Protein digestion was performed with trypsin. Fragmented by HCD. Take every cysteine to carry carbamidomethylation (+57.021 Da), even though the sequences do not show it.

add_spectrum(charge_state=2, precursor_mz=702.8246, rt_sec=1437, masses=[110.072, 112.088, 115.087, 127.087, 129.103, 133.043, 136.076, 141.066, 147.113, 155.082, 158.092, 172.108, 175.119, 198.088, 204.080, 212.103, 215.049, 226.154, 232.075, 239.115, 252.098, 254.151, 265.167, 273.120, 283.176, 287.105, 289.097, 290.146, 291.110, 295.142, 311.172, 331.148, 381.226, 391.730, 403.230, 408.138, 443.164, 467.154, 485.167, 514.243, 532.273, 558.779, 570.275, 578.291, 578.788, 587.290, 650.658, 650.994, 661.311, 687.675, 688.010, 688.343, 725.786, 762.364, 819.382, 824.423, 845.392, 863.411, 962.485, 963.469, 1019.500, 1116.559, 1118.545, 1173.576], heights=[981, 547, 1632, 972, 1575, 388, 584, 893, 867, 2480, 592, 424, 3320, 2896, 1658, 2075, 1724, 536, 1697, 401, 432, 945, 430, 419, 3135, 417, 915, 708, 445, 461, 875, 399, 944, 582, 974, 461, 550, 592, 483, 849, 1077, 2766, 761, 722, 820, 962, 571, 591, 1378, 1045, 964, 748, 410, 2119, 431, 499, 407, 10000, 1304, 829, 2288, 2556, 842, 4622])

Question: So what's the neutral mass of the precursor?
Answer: A neutral mass of 1403.635 Da follows from (m/z − 1.00728) × 2.

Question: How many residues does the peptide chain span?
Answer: The peptide has 13 residues.

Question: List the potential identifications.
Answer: ACGPGVTTEEIDR - confident

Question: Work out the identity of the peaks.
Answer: immonium R-17 = 112.09, int GP-28 = 127.09, immonium C(cam) = 133.04, int GP = 155.08, y_1-17 = 158.09, y_1 = 175.12, a_2 = 204.08, int GPG = 212.10, b_2 = 232.08, int PGV = 254.15, y_2-17 = 273.12, b_3 = 289.10, y_2 = 290.15, int GPGV = 311.17, y_3 = 403.23, y_4 = 532.27, y_10(2+) = 558.78, y_11-18(2+) = 578.29, y_11-18(2+) iso1 = 578.79, y_11(2+) = 587.29, y_5 = 661.31, y_6 = 762.36, y_7-18 = 845.39, y_7 = 863.41, y_8 = 962.49, y_9 = 1019.50, y_10 = 1116.56, y_11 = 1173.58

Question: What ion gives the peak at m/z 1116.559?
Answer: The signal at m/z 1116.559 is annotated y_10: the last 10 residues (PGVTTEEIDR), charge 1+.

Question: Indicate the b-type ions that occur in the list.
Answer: b2 and b3.

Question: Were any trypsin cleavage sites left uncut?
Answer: No, none.

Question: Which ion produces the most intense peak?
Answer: What appears at m/z 863.411 is y_7, namely the last 7 residues (TTEEIDR), charge 1+.